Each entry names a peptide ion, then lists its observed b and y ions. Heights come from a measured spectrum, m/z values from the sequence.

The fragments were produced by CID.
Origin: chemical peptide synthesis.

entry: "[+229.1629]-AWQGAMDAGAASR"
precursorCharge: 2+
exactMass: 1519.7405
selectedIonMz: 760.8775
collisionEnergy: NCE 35
productMz: [301.207, 333.188, 404.225, 461.247, 487.287, 532.284, 615.345, 647.311, 672.367, 743.404, 778.351, 849.388, 874.444, 906.410, 989.471, 1034.468, 1060.508, 1117.530, 1188.567, 1220.548, 1259.604, 1346.636]
intensity: [130, 10, 10, 30, 110, 1000, 170, 50, 70, 200, 50, 40, 80, 250, 910, 100, 50, 30, 60, 180, 40, 40]
ann: ["b1", "y3", "y4", "y5", "b2", "y6", "b3", "y7", "b4", "b5", "y8", "y9", "b6", "y10", "b7", "y11", "b8", "b9", "b10", "y12", "b11", "b12"]

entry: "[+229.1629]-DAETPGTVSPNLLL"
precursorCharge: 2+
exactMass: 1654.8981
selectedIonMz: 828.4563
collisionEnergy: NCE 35
productMz: [345.197, 545.277, 569.366, 646.325, 656.398, 743.377, 755.466, 800.399, 901.446, 1000.515, 1010.588, 1087.547, 1111.636, 1411.727]
intensity: [20, 40, 120, 410, 650, 10, 40, 220, 40, 1000, 350, 180, 30, 20]
ann: ["b1", "b3", "y5", "b4", "y6", "b5", "y7", "b6", "b7", "b8", "y10", "b9", "y11", "b12"]

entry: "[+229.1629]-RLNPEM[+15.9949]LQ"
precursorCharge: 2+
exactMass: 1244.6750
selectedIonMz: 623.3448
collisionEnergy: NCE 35
productMz: [420.250, 493.768, 536.238, 550.310, 613.398, 633.291, 839.494, 1099.613]
intensity: [400, 1000, 400, 800, 600, 200, 200, 200]
ann: ["b5(2+)", "b6(2+)", "y4", "b7(2+)", "b3", "y5", "b5", "b7"]

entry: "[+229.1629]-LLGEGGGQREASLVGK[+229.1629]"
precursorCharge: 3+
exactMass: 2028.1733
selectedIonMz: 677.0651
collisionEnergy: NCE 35
productMz: [266.686, 343.254, 376.276, 433.297, 456.338, 513.360, 532.366, 544.835, 549.317, 613.838, 642.402, 645.450, 649.357, 665.886, 692.873, 694.396, 699.424, 732.482, 749.415, 756.445, 758.918, 787.428, 798.949, 803.519, 813.467, 827.460, 843.970, 932.561, 941.525, 1387.786, 1497.822]
intensity: [10, 340, 100, 440, 260, 80, 350, 60, 180, 170, 360, 210, 80, 110, 80, 1000, 30, 140, 200, 90, 80, 640, 250, 130, 50, 40, 470, 110, 90, 10, 10]
ann: ["y3(2+)", "b1", "y1", "y2", "b2", "b3", "y3", "y8(2+)", "b9(2+)", "b10(2+)", "b4", "y4", "b11(2+)", "y11(2+)", "b12(2+)", "y12(2+)", "b5", "y5", "b13(2+)", "b6", "y13(2+)", "y14(2+)", "b14(2+)", "y6", "b7", "b15(2+)", "y15(2+)", "y7", "b8", "y12", "b13"]

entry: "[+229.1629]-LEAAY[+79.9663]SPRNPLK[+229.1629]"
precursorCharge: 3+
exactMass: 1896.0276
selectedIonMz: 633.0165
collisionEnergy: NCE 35
productMz: [188.642, 293.710, 343.254, 350.731, 376.276, 428.782, 472.297, 477.308, 489.360, 520.824, 543.334, 586.413, 599.297, 614.371, 642.339, 656.318, 677.858, 700.456, 704.845, 713.376, 761.387, 777.898, 856.557, 857.401, 944.433, 953.609, 1040.641, 1041.486, 1197.587]
intensity: [10, 20, 140, 30, 320, 30, 270, 270, 90, 70, 80, 840, 930, 120, 250, 1000, 50, 410, 50, 680, 240, 90, 20, 100, 90, 20, 30, 30, 20]
ann: ["y1(2+)", "y3(2+)", "b1", "y4(2+)", "y1", "y5(2+)", "b2", "y6(2+)", "y2", "y7(2+)", "b3", "y3", "b8(2+)", "b4", "y8(2+)", "b9(2+)", "y9(2+)", "y4", "b10(2+)", "y10(2+)", "b11(2+)", "y11(2+)", "y5", "b5", "b6", "y6", "y7", "b7", "b8"]

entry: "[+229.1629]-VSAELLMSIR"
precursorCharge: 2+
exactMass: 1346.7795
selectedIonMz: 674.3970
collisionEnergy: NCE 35
productMz: [288.203, 329.239, 366.725, 375.235, 416.271, 431.247, 466.765, 487.308, 506.276, 510.281, 616.350, 619.360, 729.434, 732.444, 842.518, 861.486, 932.523, 973.559, 1019.555, 1060.591, 1173.675]
intensity: [94, 365, 21, 198, 240, 21, 21, 188, 156, 10, 708, 250, 625, 656, 656, 385, 438, 510, 1000, 448, 240]
ann: ["y2", "b1", "y6(2+)", "y3", "b2", "y7(2+)", "y8(2+)", "b3", "y4", "y9(2+)", "b4", "y5", "b5", "y6", "b6", "y7", "y8", "b7", "y9", "b8", "b9"]

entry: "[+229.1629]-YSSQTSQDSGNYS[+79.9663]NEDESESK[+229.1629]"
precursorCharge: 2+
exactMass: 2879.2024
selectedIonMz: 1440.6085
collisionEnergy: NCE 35
productMz: [463.308, 480.266, 567.298, 592.350, 679.382, 695.356, 796.404, 808.425, 883.436, 923.452, 1011.494, 1052.495, 1126.521, 1166.537, 1213.553, 1270.575, 1333.536, 1384.618, 1496.599, 1547.681, 1610.642, 1667.664, 1754.696, 1869.723, 1957.765]
intensity: [70, 20, 30, 30, 110, 70, 80, 310, 50, 110, 100, 60, 1000, 200, 90, 40, 60, 180, 30, 100, 10, 20, 210, 20, 50]
ann: ["y2", "b2", "b3", "y3", "y4", "b4", "b5", "y5", "b6", "y6", "b7", "y7", "b8", "y8", "b9", "b10", "y9", "b11", "y10", "b12", "y11", "y12", "y13", "y14", "b15"]